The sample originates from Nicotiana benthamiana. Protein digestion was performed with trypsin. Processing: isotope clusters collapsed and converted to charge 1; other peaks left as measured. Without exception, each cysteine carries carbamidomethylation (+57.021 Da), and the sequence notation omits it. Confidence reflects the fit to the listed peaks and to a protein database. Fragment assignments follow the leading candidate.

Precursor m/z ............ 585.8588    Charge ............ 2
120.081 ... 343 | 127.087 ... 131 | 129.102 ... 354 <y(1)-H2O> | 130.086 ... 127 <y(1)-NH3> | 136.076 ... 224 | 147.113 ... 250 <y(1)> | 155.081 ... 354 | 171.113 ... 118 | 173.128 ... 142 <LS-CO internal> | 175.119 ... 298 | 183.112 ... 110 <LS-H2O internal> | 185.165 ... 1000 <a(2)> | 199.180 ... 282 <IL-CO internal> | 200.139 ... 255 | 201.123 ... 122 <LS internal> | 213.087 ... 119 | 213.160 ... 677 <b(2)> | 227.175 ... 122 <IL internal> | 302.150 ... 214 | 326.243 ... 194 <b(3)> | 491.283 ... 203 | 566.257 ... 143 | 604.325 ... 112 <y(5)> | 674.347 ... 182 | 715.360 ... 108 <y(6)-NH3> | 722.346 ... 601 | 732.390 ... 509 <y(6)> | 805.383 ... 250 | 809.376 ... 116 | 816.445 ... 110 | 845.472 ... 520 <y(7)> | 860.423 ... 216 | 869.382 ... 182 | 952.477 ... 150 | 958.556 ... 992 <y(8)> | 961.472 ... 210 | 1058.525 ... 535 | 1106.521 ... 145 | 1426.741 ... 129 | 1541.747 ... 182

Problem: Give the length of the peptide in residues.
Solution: The peptide has 10 residues.

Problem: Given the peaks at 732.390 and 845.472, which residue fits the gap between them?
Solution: Gap: 113.082 | Match: leucine or isoleucine (L/I) | Residue mass: 113.084

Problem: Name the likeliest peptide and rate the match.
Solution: VILIQEQLSK
Confidence: 99%

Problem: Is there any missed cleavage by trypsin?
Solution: Count: 0.

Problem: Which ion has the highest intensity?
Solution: m/z 185.165 represents a(2), namely the first 2 residues (VI), charge 1+, minus CO.